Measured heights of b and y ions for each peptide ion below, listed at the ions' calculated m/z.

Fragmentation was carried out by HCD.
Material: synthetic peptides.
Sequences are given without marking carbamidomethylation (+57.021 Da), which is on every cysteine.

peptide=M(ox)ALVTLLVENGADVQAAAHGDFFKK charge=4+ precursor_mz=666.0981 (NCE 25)
147.113;8 (y1)
219.080;7 (b2)
332.164;13 (b3)
431.232;6 (b4)
532.280;8 (b5)
546.285;9 (y10^2)
559.278;10 (y16^3)
569.345;3 (y4)
602.292;12 (y17^3)
610.315;18 (y11^2)
635.315;18 (y18^3)
645.364;66 (b6)
659.849;16 (y12^2)
673.009;4 (y19^3)
717.362;35 (y13^2)
752.881;26 (y14^2)
758.448;78 (b7)
781.392;76 (y15^2)
838.413;100 (y16^2)
857.516;15 (b8)
878.452;9 (y7)
902.934;80 (y17^2)
949.489;5 (y8)
952.469;25 (y18^2)

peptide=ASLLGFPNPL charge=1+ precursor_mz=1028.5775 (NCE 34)
159.076;1 (b2)
229.155;100 (y2)
272.160;3 (b3)
343.198;6 (y3)
385.245;1 (b4)
440.250;18 (y4)
442.266;3 (b5)
587.319;4 (y5)
589.334;1 (b6)

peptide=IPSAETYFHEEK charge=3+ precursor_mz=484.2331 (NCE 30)
147.113;14 (y1)
211.144;11 (b2)
271.632;9 (y4^2)
276.155;17 (y2)
345.166;8 (y5^2)
405.198;14 (y3)
426.698;7 (y6^2)
477.222;15 (y7^2)
498.256;1 (b5)
541.743;15 (y8^2)
542.257;47 (y4)
577.262;29 (y9^2)
620.778;76 (y10^2)
669.304;100 (y11^2)
689.325;38 (y5)
852.389;32 (y6)
953.436;42 (y7)
1082.479;23 (y8)
1153.516;21 (y9)
1240.548;25 (y10)

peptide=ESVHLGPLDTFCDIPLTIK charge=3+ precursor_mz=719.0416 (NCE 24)
147.113;10 (y1)
217.082;5 (b2)
260.197;8 (y2)
286.194;4 (y5^2)
312.161;1 (b6^2)
316.150;1 (b3)
342.736;1 (y6^2)
360.687;1 (b7^2)
361.245;11 (y3)
417.229;2 (b8^2)
453.209;5 (b4)
474.329;3 (y4)
474.743;5 (b9^2)
480.265;44 (y8^2)
525.267;30 (b10^2)
553.799;28 (y9^2)
566.293;9 (b5)
571.381;95 (y5)
598.801;9 (b11^2)
604.323;8 (y10^2)
623.315;8 (b6)
661.837;1 (y11^2)
678.816;7 (b12^2)
684.465;23 (y6)
720.367;1 (b7)
736.330;21 (b13^2)
766.905;2 (y13^2)
792.872;5 (b14^2)
795.416;3 (y14^2)
799.492;64 (y7)
833.452;13 (b8)
841.398;2 (b15^2)
851.958;1 (y15^2)
897.940;1 (b16^2)
920.487;1 (y16^2)
948.464;22 (b17^2)
948.479;22 (b9)
959.523;100 (y8)
970.021;1 (y17^2)
1005.006;1 (b18^2)
1049.526;28 (b10)
1106.591;16 (y9)
1196.595;16 (b11)
1207.639;3 (y10)
1322.666;3 (y11)
1356.625;1 (b12)
1471.652;3 (b13)
1584.736;2 (b14)

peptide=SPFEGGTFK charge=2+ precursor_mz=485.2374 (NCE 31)
147.113;37 (y1)
185.092;35 (b2)
294.181;11 (y2)
332.160;9 (b3)
393.195;5 (y7^2)
441.721;100 (y8^2)
461.203;6 (b4)
509.272;48 (y5)
638.314;59 (y6)
785.383;90 (y7)
882.436;7 (y8)

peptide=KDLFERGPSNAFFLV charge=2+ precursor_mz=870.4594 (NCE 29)
118.086;2 (y1)
231.170;14 (y2)
244.129;6 (b2)
357.213;4 (b3)
378.239;3 (y3)
504.282;3 (b4)
525.307;1 (y4)
572.791;3 (b10^2)
608.309;24 (b11^2)
633.324;2 (b5)
681.844;73 (b12^2)
755.378;100 (b13^2)
789.425;8 (b6)
811.920;65 (b14^2)
846.447;2 (b7)
1030.532;2 (b9)
1107.595;2 (y10)
1144.575;5 (b10)
1215.612;6 (b11)
1236.637;3 (y11)
1362.680;9 (b12)
1383.706;1 (y12)
1509.749;2 (b13)

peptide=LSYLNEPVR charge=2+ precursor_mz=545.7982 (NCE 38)
175.119;100 (y1)
201.123;52 (b2)
371.240;51 (y3)
500.283;21 (y4)
614.326;90 (y5)
727.410;59 (y6)
890.473;47 (y7)
977.505;50 (y8)

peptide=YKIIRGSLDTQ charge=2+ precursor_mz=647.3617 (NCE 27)
147.076;76 (y1)
248.124;65 (y2)
292.166;55 (b2)
363.151;8 (y3)
405.250;25 (b3)
466.290;4 (b8^2)
476.235;3 (y4)
523.803;25 (b9^2)
563.267;1 (y5)
565.830;39 (y10^2)
574.327;52 (b10^2)
620.289;5 (y6)
674.435;14 (b5)
731.456;3 (b6)
776.390;17 (y7)
818.488;8 (b7)
889.474;42 (y8)
931.572;20 (b8)
1002.558;100 (y9)
1046.599;59 (b9)
1130.653;8 (y10)
1147.647;32 (b10)

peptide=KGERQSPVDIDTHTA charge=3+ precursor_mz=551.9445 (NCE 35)
186.124;2 (b2)
191.103;54 (y2)
236.137;3 (b4^2)
300.167;4 (b5^2)
315.166;4 (b3)
328.162;38 (y3)
329.164;8 (y6^2)
343.683;35 (b6^2)
392.209;54 (b7^2)
429.209;31 (y4)
441.743;46 (b8^2)
471.267;4 (b4)
484.738;7 (y9^2)
499.257;100 (b9^2)
544.236;28 (y5)
555.799;15 (b10^2)
599.326;7 (b5)
613.312;73 (b11^2)
657.320;16 (y6)
663.836;34 (b12^2)
670.334;11 (y12^2)
686.358;27 (b6)
732.365;14 (b13^2)
763.366;22 (y14^2)
772.347;44 (y7)
871.416;10 (y8)
882.479;7 (b8)
968.468;5 (y9)
997.506;16 (b9)
1225.617;2 (b11)
1326.665;4 (b12)

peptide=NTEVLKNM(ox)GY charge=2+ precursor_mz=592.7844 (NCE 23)
182.081;13 (y1)
216.098;89 (b2)
239.103;14 (y2)
345.140;37 (b3)
371.184;1 (y6^2)
386.138;5 (y3)
420.718;2 (y7^2)
444.209;44 (b4)
473.737;6 (b8^2)
485.239;5 (y8^2)
500.181;13 (y4)
502.247;11 (b9^2)
535.763;13 (y9^2)
557.293;17 (b5)
628.276;61 (y5)
685.388;2 (b6)
741.360;100 (y6)
799.431;5 (b7)
840.428;74 (y7)
946.466;10 (b8)
969.471;71 (y8)
1003.488;7 (b9)
1070.519;2 (y9)